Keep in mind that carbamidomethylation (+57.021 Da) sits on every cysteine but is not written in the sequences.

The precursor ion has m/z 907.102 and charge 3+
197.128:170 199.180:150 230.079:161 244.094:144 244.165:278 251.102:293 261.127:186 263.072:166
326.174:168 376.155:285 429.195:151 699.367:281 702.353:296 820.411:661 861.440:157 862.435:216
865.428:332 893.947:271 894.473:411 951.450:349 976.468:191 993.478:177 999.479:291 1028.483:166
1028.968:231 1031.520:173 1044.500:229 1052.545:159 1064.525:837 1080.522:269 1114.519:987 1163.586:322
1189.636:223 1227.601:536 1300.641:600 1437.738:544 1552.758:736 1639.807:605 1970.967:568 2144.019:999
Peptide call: ALEDFGDGGAFPEIHVAQYPLEMGR
Conf.: 0.90
Other candidates: none
Calculated mass: 2718.2748 Da; Explained intensity: 46%; Bonds covered: 11 of 24; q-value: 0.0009; Measured neutral mass: 2718.284 Da
Peak labels: 429.20 b4, 702.35 y6, 820.41 y14^2, 865.43 y7, 893.95 y15^2, 976.47 y8-NH3, 993.48 y8, 1064.53 y9, 1114.52 b21^2, 1163.59 y10, 1300.64 y11, 1639.81 y14, 2144.02 y20

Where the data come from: Sample source (organism): Danio rerio. The sample: material: regenerating mandible tissue. The enzyme used for digestion was trypsin. Data were collected on Q Exactive HF. Peaks come from MaxQuant's processed lists, in which most multiply charged fragments are given as 1+.